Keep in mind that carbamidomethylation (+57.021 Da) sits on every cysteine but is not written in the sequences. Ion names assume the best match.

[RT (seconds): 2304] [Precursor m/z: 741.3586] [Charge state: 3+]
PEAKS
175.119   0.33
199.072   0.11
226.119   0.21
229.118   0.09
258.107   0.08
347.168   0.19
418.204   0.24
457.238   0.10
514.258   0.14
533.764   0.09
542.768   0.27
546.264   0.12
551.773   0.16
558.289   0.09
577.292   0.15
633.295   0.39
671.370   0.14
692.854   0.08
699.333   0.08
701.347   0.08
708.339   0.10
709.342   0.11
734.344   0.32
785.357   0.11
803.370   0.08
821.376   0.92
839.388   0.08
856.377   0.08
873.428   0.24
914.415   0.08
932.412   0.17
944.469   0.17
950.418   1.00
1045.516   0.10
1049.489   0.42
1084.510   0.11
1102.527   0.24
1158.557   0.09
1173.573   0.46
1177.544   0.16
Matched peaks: 175.12 = y(1)+ +R; 347.17 = y(3)+ +GD; 418.20 = y(4)+ +A; 546.26 = y(5)+ +Q; 633.30 = y(6)+ +S; 734.34 = y(7)+ +T; 821.38 = y(8)+ +S; 950.42 = y(9)+ +E; 1049.49 = y(10)+ +V; 1177.54 = y(12)+ +GA; 457.24 = b(5)+; 558.29 = b(6)+ +T; 671.37 = b(7)+ +L; 873.43 = b(9)+ +SN[+0.9840]; 944.47 = b(10)+ +A; 1045.52 = b(11)+ +T; 551.77 = b(12)++ +G; 1173.57 = b(13)+ +A; 701.35 = b(15)++ +VE; 803.37 = y(8)-H2O+; 932.41 = y(9)-H2O+; 514.26 = b(11)-H2O++; 542.77 = b(12)-H2O++; 229.12 = VE internal; 258.11 = AEG internal
Leading candidate: KAEGATLSN[+0.9840]ATGAVESTSQAGDR
Confidence: near certain, 98%
Modifications: deamidation on N9 | Molecular formula: C88H148N28O39 | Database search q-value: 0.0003 | Protein's organism: Mus musculus | Precursor neutral mass: 2221.054 Da

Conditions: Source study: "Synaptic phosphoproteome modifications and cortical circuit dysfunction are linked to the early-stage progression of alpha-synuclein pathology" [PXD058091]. Source organism: Mus musculus. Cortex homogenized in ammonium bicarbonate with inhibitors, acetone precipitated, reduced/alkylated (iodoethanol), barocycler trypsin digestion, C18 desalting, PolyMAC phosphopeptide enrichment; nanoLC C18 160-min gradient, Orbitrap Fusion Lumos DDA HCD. Recorded for this sample: strain: C57; material: sensorimotor cortex homogenate; treatment: alpha-synuclein preformed fibrils; time: 3 months post-injection; extract: phosphopeptide enrichment (PolyMAC). The digestion used trypsin. Instrument = Orbitrap Fusion Lumos; fragmentation = HCD.